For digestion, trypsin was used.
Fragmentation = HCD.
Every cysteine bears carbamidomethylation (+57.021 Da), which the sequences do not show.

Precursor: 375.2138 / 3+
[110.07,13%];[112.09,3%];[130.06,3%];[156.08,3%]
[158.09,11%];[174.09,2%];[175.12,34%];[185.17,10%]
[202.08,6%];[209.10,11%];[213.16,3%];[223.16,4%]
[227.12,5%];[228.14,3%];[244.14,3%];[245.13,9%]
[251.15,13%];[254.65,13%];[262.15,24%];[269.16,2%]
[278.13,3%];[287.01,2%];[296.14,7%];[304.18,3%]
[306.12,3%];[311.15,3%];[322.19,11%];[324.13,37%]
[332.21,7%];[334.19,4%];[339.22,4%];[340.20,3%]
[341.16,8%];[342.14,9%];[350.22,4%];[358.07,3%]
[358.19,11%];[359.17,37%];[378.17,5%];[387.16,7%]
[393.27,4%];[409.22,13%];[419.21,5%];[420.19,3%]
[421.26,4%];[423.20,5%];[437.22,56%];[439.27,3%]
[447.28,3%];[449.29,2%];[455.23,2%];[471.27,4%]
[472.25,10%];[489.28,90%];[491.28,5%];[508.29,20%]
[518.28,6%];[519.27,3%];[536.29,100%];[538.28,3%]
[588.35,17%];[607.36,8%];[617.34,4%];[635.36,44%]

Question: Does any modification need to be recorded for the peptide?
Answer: Yes, record deamidation on N1.

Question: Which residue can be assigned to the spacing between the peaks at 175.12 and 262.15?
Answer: The two peaks differ by 87.03; this matches serine (S), residue mass 87.03.

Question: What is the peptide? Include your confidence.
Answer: N[+0.9840]AHLVVINSR
Reliability: confident, 99%
Alternatives: none found

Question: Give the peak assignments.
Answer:
| m/z | ion |
|---|---|
| 536.29 | b5 |
| 489.28 | y4 |
| 437.22 | b4 |
| 635.36 | b6 |
| 324.13 | b3 |
| 359.17 | y3-NH3 |
| 175.12 | y1 |
| 262.15 | y2 |
| 508.29 | a5 |
| 588.35 | y5 |
| 110.07 | immonium H |
| 251.15 | int HL |
| 409.22 | a4 |
| 322.19 | int AHL |
| 158.09 | y1-NH3 |
| 209.10 | int AH |
| 358.19 | y3-H2O |
| 472.25 | y4-NH3 |
| 185.17 | int LV-CO |
| 245.13 | y2-NH3 |
| 607.36 | a6 |
| 296.14 | a3 |
| 518.28 | b5-H2O |
| 202.08 | int NS |
| 419.21 | b4-H2O |
| 617.34 | b6-H2O |
| 421.26 | int AHLV |
| 350.22 | int HLV |
| 223.16 | int HL-CO |
| 471.27 | y4-H2O |
| 228.14 | int IN |
| 213.16 | int LV |
| 306.12 | b3-H2O |
| 244.14 | y2-H2O |
| 112.09 | immonium R-NH3 |
| 420.19 | b4-NH3 |
| 174.09 | int NS-CO |
| 449.29 | int HLVV |

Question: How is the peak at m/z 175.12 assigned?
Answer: Ion y1 is the peak at m/z 175.12: the last residue (R), charge 1+.

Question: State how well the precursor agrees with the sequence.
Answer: Compared with the calculated m/z (375.2121), the error amounts to +4.5 ppm.

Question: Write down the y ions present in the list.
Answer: y1, y2, y4 and y5.